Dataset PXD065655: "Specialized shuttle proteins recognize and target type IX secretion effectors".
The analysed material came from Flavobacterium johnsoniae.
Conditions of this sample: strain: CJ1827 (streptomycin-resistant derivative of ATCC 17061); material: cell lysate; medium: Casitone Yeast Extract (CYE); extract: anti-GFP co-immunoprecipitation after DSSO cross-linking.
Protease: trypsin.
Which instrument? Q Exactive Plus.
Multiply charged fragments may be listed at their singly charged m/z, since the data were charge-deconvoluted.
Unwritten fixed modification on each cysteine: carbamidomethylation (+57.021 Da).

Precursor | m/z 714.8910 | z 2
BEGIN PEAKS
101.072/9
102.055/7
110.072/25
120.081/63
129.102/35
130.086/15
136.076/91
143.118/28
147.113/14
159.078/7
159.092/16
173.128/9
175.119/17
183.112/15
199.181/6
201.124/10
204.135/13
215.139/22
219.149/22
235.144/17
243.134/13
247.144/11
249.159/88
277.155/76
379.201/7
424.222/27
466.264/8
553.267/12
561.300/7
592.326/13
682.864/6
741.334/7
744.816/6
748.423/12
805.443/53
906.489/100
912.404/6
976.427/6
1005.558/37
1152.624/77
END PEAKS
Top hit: YIFVTGGVTSSLGK
Reliability: 99%
Formula: C66H105N15O20
Cleavages seen: 8 of 13
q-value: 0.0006
Protein match: CTP synthase (pyrG, A5FHA4)
Residues: 6-19
Annotated peaks: imm F at 120.081, y1-H2O at 129.102, y1-NH3 at 130.086, imm Y at 136.076, y1 at 147.113, int(VT-CO) at 173.128, int(VT-H2O) at 183.112, int(VT) at 201.124, y2 at 204.135, int(FV-CO) at 219.149, int(FV) at 247.144, a2 at 249.159, b2 at 277.155, b3 at 424.222, y6 at 592.326, y8 at 748.423, y9 at 805.443, y10 at 906.489, y11 at 1005.558, y12 at 1152.624